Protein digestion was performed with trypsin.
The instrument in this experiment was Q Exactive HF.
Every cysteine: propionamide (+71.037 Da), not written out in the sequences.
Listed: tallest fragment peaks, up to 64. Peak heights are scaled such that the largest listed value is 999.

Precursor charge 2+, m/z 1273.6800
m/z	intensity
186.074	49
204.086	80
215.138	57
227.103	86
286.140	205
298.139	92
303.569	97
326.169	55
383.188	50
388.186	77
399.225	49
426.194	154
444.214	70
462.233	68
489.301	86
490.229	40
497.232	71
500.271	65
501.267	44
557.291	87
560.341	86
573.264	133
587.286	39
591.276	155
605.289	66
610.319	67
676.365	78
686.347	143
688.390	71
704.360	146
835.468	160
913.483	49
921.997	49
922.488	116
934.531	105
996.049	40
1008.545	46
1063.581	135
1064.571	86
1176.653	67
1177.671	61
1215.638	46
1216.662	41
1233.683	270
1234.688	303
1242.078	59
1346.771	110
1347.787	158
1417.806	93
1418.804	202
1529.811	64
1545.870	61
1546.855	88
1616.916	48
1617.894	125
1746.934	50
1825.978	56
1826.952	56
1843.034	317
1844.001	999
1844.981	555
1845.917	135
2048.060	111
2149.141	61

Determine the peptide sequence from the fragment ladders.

For precursor m/z 1273.6800 and charge 2+: neutral mass 2545.345 Da.

Stepping through the y ions from the C-terminus, beginning from water plus a proton (19.018):
y? 489.301: +470.283 = a gap, left open
y? 560.341: +71.040 = A
y? 688.390: +128.049 = Q
y? 835.468: +147.078 = F
y? 934.531: +99.063 = V
y? 1063.581: +129.050 = E
y? 1176.653: +113.072 = L/I
y? 1233.683: +57.030 = G
y? 1346.771: +113.088 = L/I
y? 1417.806: +71.035 = A
y? 1545.870: +128.064 = Q
y? 1616.916: +71.046 = A
From the end of the y ladder to the whole peptide (MH+): 929.44 = a gap, left open

The b-ion series, read from the N-terminus, with a start of 1.007 (one proton):
b? 286.140: +285.133 = a gap consistent with E + R, or V + W
b? 399.225: +113.085 = L/I
b? 500.271: +101.046 = T
b? 557.291: +57.020 = G
b? 704.360: +147.069 = F

From b 704.360, y 1616.916 and the neutral mass: 226.08 = a gap consistent with E + P

Putting the steps together: [gap 285.133]LTGF[gap 226.08]AQALGLEVFQA[gap 470.283]. This is not a full sequence. Read L as L or I.

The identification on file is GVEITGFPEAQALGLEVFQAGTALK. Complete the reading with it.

285.133: GVE, 285.132 by calculation
226.08: PE, 226.095 by calculation
470.283: GTALK, 470.285 by calculation
Peptide mass: 2545.343 Da (calculated).

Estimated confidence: 99%
Peak labels: 286.140 b3+; 298.139 int. PEA; 399.225 b4+; 489.301 y5+; 497.232 int. PEAQA; 500.271 b5+; 557.291 b6+; 560.341 y6+; 610.319 int. PEAQAL; 676.365 a7+; 686.347 b7-H2O+; 688.390 y7+; 704.360 b7+; 835.468 y8+; 913.483 y18-NH3++; 921.997 y18++; 934.531 y9+; 1063.581 y10+; 1176.653 y11+; 1216.662 y12-NH3+; 1233.683 y12+; 1234.688 y12+ 13C; 1346.771 y13+; 1417.806 y14+; 1545.870 y15+; 1616.916 y16+; 1825.978 y18-NH3+